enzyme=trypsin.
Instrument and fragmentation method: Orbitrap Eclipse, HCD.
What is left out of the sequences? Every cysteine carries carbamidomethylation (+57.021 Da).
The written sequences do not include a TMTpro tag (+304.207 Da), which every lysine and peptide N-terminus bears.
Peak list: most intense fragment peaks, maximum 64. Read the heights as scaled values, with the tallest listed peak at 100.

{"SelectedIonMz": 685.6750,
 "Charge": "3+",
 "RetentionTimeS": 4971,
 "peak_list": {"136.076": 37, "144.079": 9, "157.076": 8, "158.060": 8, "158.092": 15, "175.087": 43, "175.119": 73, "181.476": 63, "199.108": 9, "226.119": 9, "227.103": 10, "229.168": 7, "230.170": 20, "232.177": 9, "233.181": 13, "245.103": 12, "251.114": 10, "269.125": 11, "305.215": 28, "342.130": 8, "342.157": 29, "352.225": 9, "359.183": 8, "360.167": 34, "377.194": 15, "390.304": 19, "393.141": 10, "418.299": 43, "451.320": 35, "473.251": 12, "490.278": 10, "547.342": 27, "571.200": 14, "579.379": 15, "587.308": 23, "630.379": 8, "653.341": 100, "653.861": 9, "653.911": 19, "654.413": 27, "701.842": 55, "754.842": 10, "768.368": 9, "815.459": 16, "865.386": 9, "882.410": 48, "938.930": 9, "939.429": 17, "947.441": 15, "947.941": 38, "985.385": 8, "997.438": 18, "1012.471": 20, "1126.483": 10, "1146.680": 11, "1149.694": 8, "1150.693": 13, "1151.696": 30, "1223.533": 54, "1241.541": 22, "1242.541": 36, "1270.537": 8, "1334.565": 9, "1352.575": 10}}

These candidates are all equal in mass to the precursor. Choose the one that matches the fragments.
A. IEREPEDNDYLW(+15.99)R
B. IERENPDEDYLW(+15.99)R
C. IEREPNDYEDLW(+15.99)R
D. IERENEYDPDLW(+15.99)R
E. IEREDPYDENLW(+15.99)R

Pick A, IEREPEDNDYLW(+15.99)R. Count the b and y ions that match: 16 for A, 12 for B, 10 for C, 9 for D and 9 for E.

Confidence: good
Fragment annotation: 136.076 (imm(Y)); 158.092 (y1-NH3); 175.119 (y1); 199.108 (internal EP-CO); 227.103 (internal EP); 305.215 (whole tag); 342.130 (internal PED); 352.225 (b3++); 359.183 (y2-H2O); 360.167 (y2-NH3); 377.194 (y2); 390.304 (a1); 393.141 (internal NDY); 418.299 (b1); 473.251 (y3-NH3); 490.278 (y3); 547.342 (b2); 571.200 (internal PEDND); 587.308 (b7++); 653.341 (y4); 701.842 (b9++); 754.842 (y11++); 768.368 (y5); 815.459 (b4-NH3); 865.386 (y6-NH3); 882.410 (y6); 997.438 (y7); 1126.483 (y8); 1223.533 (y9); 1334.565 (y10-H2O); 1352.575 (y10)